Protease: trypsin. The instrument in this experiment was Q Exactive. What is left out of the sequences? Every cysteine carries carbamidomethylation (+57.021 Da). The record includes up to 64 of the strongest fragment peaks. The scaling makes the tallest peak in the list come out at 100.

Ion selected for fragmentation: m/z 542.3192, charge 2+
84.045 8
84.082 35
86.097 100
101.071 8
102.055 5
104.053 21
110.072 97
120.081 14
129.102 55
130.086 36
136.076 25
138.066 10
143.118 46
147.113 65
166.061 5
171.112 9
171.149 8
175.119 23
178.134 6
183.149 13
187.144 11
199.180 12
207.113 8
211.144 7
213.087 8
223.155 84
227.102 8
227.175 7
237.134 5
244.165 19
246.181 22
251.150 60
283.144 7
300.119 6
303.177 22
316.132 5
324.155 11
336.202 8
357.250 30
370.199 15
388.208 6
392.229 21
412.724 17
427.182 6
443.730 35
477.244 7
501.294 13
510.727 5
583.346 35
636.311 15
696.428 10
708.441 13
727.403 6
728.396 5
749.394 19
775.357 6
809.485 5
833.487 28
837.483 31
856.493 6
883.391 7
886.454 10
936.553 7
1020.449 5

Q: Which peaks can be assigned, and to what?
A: {"y_1": 147.113, "y_3": 357.250, "y_5": 583.346, "y_6": 696.428, "y_7": 833.487, "b_2": 251.150, "b_3": 388.208, "b_4": 501.294, "b_7^2": 412.724, "y_1-18": 129.102, "y_1-17": 130.086, "b_3-18": 370.199, "a_2": 223.155, "internal LP-28": 183.149, "internal LP": 211.144, "internal PE": 227.102, "internal PEP": 324.155, "internal HLPE": 477.244, "immonium E-18": 84.045, "immonium K-17": 84.082, "immonium L/I": 86.097, "immonium E": 102.055, "immonium H": 110.072}

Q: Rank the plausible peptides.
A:
* HIHLPEPIK	confident

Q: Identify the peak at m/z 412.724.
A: The peak at m/z 412.724 is the ion b_7^2, which here means the first 7 residues (HIHLPEP), charge 2+.

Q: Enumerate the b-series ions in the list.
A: b2, b3, b4 and b7.